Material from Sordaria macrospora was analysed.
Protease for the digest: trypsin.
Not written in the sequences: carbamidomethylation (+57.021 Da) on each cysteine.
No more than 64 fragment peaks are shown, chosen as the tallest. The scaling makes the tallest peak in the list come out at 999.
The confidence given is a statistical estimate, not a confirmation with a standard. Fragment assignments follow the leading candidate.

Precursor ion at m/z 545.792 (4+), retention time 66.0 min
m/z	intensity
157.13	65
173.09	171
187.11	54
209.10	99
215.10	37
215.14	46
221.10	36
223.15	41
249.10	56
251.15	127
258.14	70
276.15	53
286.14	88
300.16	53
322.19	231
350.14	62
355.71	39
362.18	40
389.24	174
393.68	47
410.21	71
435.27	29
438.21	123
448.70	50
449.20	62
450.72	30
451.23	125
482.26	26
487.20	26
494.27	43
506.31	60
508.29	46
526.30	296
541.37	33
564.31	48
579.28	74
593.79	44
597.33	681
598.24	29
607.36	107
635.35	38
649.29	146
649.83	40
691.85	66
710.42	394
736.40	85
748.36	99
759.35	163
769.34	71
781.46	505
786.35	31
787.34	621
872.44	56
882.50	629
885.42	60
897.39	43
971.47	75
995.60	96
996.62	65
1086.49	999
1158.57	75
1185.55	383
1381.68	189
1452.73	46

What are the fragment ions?
276.15 y2, 389.24 y3, 526.30 y4, 597.33 y5, 710.42 y6, 355.71 y6^2+, 781.46 y7, 882.50 y8, 995.60 y9, 173.09 b2, 438.21 b4, 787.34 b7, 450.72 b8^2+, 971.47 b9, 1086.49 b10, 649.83 b12^2+, 258.14 y2-H2O, 508.29 y4-H2O, 769.34 b7-H2O, 1381.68 b13-H2O, 1452.73 b14-H2O, 410.21 a4, 759.35 a7, 187.11 int(DV-CO), 209.10 int(AH), 215.10 int(DV), 215.14 int(LT), 223.15 int(HI-CO), 251.15 int(HI), 286.14 int(ADV), 300.16 int(IAD), 322.19 int(HIA), 350.14 int(HPD), 435.27 int(IAHL), 451.23 int(AHLE), 649.29 int(PDHIAD)

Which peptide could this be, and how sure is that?
#1 TAQHPDHIADVLTAIAHLEK (very high, 99%)

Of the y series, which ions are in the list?
y2, y3, y4, y5, y6, y7, y8 and y9.

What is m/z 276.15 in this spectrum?
The peak at m/z 276.15 comes from y2, that is, the last 2 residues (EK), charge 1+.

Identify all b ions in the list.
b2, b4, b7, b8, b9, b10 and b12.

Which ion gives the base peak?
That peak, m/z 1086.49, is b10: the first 10 residues (TAQHPDHIAD), charge 1+.